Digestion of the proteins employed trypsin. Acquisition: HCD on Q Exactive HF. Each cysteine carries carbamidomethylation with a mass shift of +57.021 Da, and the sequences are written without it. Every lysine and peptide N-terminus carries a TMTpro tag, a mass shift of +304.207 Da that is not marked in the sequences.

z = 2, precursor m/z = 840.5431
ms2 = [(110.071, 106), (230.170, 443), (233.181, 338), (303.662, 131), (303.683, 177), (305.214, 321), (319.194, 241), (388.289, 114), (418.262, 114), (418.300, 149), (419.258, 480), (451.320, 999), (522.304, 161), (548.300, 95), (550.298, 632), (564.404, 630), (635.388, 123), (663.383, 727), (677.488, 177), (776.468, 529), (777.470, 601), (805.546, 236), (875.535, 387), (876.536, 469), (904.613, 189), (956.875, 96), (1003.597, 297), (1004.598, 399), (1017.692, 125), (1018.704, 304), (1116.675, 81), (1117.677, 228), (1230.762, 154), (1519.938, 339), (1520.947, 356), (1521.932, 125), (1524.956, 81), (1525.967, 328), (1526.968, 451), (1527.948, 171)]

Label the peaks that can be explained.
intact tag (305.214), b1 (419.258), y1 (451.320), a2 (522.304), b2 (550.298), y2 (564.404), a3 (635.388), b3 (663.383), y3 (677.488), b4 (776.468), y4 (805.546), b5 (875.535), y5 (904.613), b6 (1003.597), y6 (1017.692), b7 (1116.675)

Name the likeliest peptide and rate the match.
NMILVQILK
Est. probability: 0.99

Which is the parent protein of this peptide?
Exportin-1 (XPO1, O14980), residues 131 to 139.

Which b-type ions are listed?
b1, b2, b3, b4, b5, b6 and b7.

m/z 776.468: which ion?
The signal at m/z 776.468 corresponds to b4, namely the first 4 residues (NMIL), charge 1+.